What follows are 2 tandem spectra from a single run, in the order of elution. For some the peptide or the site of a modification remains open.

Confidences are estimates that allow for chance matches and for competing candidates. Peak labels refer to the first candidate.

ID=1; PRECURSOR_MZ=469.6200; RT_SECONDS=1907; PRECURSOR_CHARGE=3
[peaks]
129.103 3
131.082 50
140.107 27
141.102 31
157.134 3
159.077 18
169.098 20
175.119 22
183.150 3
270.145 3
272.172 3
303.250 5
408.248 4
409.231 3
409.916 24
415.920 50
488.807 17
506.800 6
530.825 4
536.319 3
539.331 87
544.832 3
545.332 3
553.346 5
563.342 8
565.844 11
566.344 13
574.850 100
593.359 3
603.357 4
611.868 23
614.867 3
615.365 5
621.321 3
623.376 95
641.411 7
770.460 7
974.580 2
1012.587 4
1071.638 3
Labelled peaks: 611.868 is y10^2, 175.119 is y1, 563.342 is y9^2, 770.460 is y6, 641.411 is y5, 506.800 is y8^2, 603.357 is y10-17^2, 408.248 is y10^3, 1012.587 is y8, 272.172 is y2, 157.134 is a1
Putative IDs:
  K(prop)PLNKEGK(prop)KPR - 0.25
  K(prop)PLNKEGKK(prop)PR - 0.15
  something unlisted - 0.60
These differ only in where the modification sits.

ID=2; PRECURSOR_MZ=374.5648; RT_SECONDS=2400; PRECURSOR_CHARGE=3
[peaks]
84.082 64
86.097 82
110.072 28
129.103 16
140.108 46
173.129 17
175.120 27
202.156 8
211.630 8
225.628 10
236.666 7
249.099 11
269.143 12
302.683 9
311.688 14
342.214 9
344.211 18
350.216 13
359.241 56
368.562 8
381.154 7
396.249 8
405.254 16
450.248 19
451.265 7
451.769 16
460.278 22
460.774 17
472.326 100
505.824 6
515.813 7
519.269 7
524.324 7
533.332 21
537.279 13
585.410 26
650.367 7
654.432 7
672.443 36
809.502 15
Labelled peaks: 472.326 is y3, 86.097 is imm(L/I), 359.241 is y2, 672.443 is y5, 110.072 is imm(H), 175.120 is y1, 585.410 is y4, 460.278 is y7-18^2, 450.248 is b3, 460.774 is y7-17^2, 405.254 is y6^2, 809.502 is y6, 537.279 is b4, 269.143 is b4^2, 225.628 is b3^2, 342.214 is y2-17, 396.249 is y6-18^2, 368.562 is precursor-18^3, 650.367 is b5, 451.265 is HSLL internal, 236.666 is y3^2, 654.432 is y5-18, 519.269 is b4-18
Putative IDs:
  K(prop)QHSLLK(prop)R - 0.85
  something unlisted - 0.15
Mods: propionylation on K1 and propionylation on K7
Error: +0.8 ppm
Bond coverage: 6 of 7
Order taken from the database: K1-Q2

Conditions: The biological material was derived from Homo sapiens. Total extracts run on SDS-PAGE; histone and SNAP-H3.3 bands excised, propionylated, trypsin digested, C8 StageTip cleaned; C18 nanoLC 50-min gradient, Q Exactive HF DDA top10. Sample details: strain: U2OS; material: cells (histone gel bands from total extract). For digestion, trypsin was used. Spectra were acquired by HCD fragmentation; the instrument was Q Exactive HF.